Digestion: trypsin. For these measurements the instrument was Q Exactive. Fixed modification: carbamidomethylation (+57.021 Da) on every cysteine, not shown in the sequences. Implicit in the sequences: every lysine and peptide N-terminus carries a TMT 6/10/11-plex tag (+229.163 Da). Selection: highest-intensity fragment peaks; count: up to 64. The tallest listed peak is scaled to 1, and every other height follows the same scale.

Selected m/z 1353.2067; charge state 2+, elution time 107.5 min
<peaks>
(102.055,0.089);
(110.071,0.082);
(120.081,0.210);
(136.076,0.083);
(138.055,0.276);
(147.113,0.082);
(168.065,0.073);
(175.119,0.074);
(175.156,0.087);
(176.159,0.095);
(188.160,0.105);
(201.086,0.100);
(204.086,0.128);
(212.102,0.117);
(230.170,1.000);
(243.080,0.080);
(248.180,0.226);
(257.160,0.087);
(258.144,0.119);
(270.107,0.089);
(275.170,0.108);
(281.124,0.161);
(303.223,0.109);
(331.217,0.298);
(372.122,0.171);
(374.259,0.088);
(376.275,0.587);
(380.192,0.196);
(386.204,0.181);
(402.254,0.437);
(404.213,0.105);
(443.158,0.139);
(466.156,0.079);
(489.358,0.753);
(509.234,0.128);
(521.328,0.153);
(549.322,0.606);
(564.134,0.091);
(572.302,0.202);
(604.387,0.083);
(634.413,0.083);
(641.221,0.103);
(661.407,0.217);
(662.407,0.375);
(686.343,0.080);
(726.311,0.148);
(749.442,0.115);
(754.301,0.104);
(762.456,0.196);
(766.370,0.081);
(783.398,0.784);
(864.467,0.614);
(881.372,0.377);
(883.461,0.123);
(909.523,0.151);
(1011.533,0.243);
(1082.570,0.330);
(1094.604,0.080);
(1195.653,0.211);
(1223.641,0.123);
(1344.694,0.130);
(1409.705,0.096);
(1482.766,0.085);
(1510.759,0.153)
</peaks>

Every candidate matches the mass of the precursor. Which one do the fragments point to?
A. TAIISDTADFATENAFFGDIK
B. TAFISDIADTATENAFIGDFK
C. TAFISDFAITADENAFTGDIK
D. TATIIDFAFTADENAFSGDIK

Option C: TAFISDFAITADENAFTGDIK. Count the b and y ions that match: 6 for A, 7 for B, 20 for C and 6 for D.

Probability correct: 0.99
What each peak is: Imm-E (102.06), Imm-F (120.08), intact tag (230.17), a1 (303.22), b1 (331.22), a2 (374.26), y1 (376.28), b2 (402.25), y2 (489.36), a3 (521.33), b3 (549.32), y3 (604.39), a4 (634.41), y4 (661.41), b4 (662.41), b5 (749.44), y5 (762.46), b6 (864.47), y6 (909.52), b7 (1011.53), b8 (1082.57), y8 (1094.60), b9 (1195.65), y9 (1223.64), prec-NH3++ (1344.69), y11 (1409.71), b12 (1482.77), y12 (1510.76)